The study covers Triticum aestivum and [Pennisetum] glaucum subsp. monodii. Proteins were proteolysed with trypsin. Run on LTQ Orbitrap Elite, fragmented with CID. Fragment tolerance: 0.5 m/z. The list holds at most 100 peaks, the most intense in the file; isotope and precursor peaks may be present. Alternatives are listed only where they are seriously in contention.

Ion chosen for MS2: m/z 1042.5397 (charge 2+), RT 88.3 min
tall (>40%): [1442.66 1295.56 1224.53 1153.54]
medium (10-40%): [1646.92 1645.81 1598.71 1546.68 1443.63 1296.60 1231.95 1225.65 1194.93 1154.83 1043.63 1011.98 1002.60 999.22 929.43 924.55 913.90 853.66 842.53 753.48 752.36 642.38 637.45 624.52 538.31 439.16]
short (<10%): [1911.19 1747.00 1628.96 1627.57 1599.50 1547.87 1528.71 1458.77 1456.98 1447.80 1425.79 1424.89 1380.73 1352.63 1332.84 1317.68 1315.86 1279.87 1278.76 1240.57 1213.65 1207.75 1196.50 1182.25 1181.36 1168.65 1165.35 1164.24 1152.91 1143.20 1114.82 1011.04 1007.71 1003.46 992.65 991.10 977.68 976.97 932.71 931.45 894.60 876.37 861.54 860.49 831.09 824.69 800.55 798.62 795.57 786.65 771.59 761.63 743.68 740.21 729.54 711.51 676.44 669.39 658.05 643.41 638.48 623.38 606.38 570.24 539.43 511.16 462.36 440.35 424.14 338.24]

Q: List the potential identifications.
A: {"LLATSGVFAADNATDVVTYR": "99%"}

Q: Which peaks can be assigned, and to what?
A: y2 +YR 338.24; y3 +T 439.16; y4 +V 538.31; y5 +V 637.45; y6 +D 752.36; y8 +AT 924.55; y10 +DN 1153.54; y11 +A 1224.53; y12 +A 1295.56; y13 +F 1442.66; y15 +GV 1598.71; y18++ +ATS 929.43; b7 642.38; b9 +FA 860.49; b10 +A 931.45; b15 1447.80; b16 +V 1546.68; b17 +V 1645.81; b18 +T 1747.00; b9-H2O 842.53; b13-H2O 1213.65; b16-H2O 1528.71; y3 M+1 440.35; y4 M+1 539.43; y5 M+1 638.48; b7 M+1 643.41; b9 M+1 861.54; y11 M+1 1225.65; y12 M+1 1296.60; y13 M+1 1443.63; b16 M+1 1547.87; b17 M+1 1646.92

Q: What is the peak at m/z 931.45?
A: The ion b10 gives the peak at m/z 931.45; it corresponds to the first 10 residues (LLATSGVFAA), charge 1+.

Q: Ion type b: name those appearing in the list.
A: b7, b9, b10, b15, b16, b17 and b18.

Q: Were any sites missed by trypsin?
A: None.